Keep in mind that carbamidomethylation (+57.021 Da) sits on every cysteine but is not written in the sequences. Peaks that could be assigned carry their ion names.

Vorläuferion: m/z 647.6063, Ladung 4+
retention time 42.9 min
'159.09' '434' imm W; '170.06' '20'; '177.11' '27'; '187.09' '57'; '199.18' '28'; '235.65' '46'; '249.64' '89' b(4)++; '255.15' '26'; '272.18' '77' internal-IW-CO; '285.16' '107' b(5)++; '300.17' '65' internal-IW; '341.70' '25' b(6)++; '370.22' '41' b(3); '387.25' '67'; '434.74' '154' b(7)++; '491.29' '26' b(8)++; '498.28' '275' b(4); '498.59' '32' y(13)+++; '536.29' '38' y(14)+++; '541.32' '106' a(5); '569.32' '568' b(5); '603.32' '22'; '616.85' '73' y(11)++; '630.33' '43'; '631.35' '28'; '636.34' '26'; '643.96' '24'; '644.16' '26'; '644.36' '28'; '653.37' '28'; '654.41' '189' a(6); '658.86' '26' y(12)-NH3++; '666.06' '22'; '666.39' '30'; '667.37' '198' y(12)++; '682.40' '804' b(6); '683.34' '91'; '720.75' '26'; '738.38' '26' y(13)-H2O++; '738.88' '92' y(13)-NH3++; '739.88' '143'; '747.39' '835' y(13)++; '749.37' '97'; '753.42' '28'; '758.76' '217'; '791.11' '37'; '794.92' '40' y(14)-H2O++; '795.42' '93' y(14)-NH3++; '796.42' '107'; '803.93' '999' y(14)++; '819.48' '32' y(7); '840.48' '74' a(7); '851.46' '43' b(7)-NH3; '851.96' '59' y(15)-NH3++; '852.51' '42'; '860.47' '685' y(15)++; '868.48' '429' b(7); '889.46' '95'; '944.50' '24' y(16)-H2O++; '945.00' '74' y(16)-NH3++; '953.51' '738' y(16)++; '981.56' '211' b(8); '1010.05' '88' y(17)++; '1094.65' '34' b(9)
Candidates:
- RVNQAIWLLCTGAREAAFRNIK	about even
- RVNQAIWLICTGAREAAFRNIK	about even

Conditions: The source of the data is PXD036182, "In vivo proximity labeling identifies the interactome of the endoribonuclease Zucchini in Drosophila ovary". In terms of species, the sample is from Drosophila melanogaster. The protease used was trypsin. Instrument: Orbitrap Eclipse (fragmentation by HCD).